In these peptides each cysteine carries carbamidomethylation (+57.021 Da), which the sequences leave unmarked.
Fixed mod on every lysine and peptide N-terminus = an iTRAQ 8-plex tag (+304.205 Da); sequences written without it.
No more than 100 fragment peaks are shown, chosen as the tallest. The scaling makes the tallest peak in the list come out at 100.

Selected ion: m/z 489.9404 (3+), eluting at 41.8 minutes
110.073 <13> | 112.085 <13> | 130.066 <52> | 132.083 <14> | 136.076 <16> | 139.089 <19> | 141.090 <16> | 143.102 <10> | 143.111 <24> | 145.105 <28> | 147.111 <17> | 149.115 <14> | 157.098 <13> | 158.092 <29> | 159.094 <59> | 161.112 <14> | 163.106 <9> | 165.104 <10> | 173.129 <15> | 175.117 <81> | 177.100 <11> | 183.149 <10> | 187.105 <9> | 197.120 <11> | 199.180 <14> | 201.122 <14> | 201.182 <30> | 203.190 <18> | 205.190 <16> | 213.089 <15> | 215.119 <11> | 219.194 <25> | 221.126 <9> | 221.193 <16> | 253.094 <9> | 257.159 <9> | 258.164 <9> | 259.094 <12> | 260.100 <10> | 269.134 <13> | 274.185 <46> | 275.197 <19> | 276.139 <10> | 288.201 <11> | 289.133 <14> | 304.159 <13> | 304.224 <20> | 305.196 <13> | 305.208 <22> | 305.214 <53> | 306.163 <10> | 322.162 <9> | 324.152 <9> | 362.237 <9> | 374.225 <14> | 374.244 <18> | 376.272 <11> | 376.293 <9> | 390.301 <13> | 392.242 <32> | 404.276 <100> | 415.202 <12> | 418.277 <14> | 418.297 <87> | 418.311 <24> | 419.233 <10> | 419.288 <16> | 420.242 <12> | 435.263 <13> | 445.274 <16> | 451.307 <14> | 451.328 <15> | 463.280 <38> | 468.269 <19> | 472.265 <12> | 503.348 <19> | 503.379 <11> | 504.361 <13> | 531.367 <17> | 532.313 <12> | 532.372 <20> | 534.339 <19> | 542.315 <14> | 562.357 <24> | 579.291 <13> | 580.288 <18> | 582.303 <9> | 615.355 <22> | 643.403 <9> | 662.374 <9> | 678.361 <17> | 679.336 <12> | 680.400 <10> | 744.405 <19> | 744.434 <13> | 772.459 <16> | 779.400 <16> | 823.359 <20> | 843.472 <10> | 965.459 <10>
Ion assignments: 175.12 y1 +R, 304.16 y2 +E, 579.29 y4 +FQ, 678.36 y5 +V, 779.40 y6 +T, 965.46 y7 +W, 404.28 b1 +V, 503.35 b2 +V, 158.09 y1-NH3, 772.46 b4-H2O, 376.29 a1, 112.09 immonium R-NH3, 159.09 immonium W
Peptide call: VVWTVFQER [99%]
PTMs: only the fixed ones | Molecular formula: C62[13C]7H106N17[15N]O17 | Calculated mass: 1466.8189 Da | Bond coverage: 7 of 8 | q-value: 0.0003 | Species: Felis catus | Observed mass: 1466.799 Da | Residues whose order the peaks leave open: F6-Q7

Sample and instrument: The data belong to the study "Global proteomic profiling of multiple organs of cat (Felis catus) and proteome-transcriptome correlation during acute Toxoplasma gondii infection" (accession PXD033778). Taxon: Felis catus. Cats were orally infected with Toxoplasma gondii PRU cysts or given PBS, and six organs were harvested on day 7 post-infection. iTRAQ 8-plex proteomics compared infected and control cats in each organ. Recorded for this sample: time: 7 days post-infection. The protease here was trypsin. The instrument was TripleTOF 5600.